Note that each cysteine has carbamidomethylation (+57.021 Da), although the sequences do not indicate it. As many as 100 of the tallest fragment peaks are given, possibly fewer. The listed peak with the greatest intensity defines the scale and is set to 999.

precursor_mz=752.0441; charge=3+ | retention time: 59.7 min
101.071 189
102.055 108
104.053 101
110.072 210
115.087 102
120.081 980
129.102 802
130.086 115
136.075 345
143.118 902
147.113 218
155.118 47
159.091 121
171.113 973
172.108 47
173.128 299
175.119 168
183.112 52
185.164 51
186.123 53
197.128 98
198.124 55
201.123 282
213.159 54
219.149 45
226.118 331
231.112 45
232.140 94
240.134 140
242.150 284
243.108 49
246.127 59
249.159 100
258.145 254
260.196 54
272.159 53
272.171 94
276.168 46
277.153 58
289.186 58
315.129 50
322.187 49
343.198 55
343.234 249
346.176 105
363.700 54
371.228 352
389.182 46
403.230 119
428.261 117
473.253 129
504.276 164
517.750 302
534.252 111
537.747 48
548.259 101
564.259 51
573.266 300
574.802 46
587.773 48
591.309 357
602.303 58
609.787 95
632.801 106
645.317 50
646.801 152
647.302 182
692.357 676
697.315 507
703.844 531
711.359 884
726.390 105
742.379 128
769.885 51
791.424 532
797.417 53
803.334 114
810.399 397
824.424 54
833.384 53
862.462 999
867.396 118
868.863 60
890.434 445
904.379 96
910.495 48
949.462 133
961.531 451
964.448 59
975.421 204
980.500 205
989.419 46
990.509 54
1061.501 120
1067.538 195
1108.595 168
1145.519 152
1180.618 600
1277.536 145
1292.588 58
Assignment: AVATGKMDENQFVAVTSTNAAK selected as M+1 [very likely]
Modifications: none
Chemical formula: C95H157N27O34S
Calculated monoisotopic mass: 2252.1107 Da
Intensity explained: 49%
Neutral mass: 2253.110 Da (M+1 peak)
Order not shown by the fragments: A1-V2, G5-Q11
Matched peaks: imm Q 101.071, imm E 102.055, imm M 104.053, imm F 120.081, y1-H2O 129.102, y1-NH3 130.086, a2 143.118, y1 147.113, b2 171.113, internal GK 186.123, y2-NH3 201.123, b3 242.150, internal NQ 243.108, y3-NH3 272.159, y3 289.186, b4 343.198, internal VAVT 371.228, y4 403.230, y5 504.276, b11-H2O++ 564.259, b11++ 573.266, y6 591.309, b12++ 646.801, b12++ isotope 647.302, y7 692.357, y8 791.424, y9 862.462, y10 961.531, y11 1108.595, b11 1145.519, b12 1292.588

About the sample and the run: The sample under study is from Homo sapiens. Experimental condition: method: strong cation exchange fractionation; extract: strong cation exchange peptide fraction; fraction: SCX fraction 5. Proteins were proteolysed with trypsin. Fragmentation by HCD.